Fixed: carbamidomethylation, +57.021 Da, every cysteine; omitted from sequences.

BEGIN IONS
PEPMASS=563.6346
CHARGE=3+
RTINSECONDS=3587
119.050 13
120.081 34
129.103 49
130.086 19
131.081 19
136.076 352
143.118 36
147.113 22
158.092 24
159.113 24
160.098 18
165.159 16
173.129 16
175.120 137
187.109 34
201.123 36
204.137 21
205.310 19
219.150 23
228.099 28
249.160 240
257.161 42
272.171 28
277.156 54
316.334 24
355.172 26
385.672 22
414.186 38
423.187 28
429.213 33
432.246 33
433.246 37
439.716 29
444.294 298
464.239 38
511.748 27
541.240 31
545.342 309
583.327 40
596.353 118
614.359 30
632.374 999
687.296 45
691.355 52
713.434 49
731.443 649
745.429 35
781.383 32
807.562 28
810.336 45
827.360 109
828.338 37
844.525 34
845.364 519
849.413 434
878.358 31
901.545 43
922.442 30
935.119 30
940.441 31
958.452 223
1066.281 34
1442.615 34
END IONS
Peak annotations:
- y1-NH3, 158.092
- int. VS-CO, 159.113
- y1, 175.120
- int. VS, 187.109
- y2-NH3, 257.161
- a3, 272.171
- b7-H2O²⁺, 385.672
- b8²⁺, 423.187
- b4, 429.213
- y4, 444.294
- y5, 545.342
- y6-H2O, 614.359
- y6, 632.374
- b6, 687.296
- y7-H2O, 713.434
- y7, 731.443
- b8-H2O, 827.360
- b8-NH3, 828.338
- y8, 844.525
- b8, 845.364
- y9, 901.545
- b9-H2O, 940.441
- b9, 958.452
Top candidate: NGKEEETGIVSTGLVR, probability 99%
Modifications: none; Calculated mass: 1687.8741 Da; Matched intensity: 63%; Bonds covered: 9 of 15; Protein's organism: Mus musculus; Neutral mass: 1687.882 Da; Residues the ladder does not order: N1-E4, G13-V15

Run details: Sample organism: Mus musculus. Experimental condition: strain: A20; tumor type: B cell lymphoma; extract: membrane-enriched fraction. The protease used was trypsin. Setup: Q Exactive, HCD.